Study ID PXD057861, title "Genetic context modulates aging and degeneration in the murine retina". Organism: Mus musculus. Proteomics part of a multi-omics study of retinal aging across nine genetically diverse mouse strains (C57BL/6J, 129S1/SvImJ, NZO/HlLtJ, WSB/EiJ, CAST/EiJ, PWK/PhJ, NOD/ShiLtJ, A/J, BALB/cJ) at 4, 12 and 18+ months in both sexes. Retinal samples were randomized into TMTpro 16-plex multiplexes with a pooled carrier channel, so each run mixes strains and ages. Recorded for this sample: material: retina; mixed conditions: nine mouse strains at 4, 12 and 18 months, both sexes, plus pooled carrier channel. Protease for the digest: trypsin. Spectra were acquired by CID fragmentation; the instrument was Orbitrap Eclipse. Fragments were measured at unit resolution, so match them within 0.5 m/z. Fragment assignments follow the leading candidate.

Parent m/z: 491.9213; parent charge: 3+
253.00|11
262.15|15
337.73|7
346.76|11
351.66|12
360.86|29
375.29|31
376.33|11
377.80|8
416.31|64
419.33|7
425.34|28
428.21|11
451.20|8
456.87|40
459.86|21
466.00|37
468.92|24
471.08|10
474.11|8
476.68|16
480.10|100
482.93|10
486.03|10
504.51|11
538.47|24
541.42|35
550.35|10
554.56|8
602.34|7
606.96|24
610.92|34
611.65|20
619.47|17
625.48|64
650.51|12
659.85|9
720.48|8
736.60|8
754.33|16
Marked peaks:
| m/z | ion |
|---|---|
| 262.15 | y2 |
| 375.29 | y3 |
| 377.80 | y6++ |
| 416.31 | b5-H2O++ |
| 419.33 | y7-H2O++ |
| 425.34 | b5++ |
| 428.21 | y7++ |
| 459.86 | b6-H2O++ |
| 468.92 | b6++ |
| 504.51 | b2 |
| 538.47 | y4 |
| 602.34 | b3-NH3 |
| 606.96 | b8++ |
| 619.47 | b3 |
| 625.48 | y5 |
| 650.51 | b9++ |
| 720.48 | b4 |
| 754.33 | y6 |
Likeliest peptide: (tmtpro)-AQDTESYLSR
Match probability: 99%
Formula: C56[13C]7H101N15[15N]2O23 | Precursor mass error: -0.7 ppm | Matched intensity: 47% | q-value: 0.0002 | Measured neutral mass: 1472.742 Da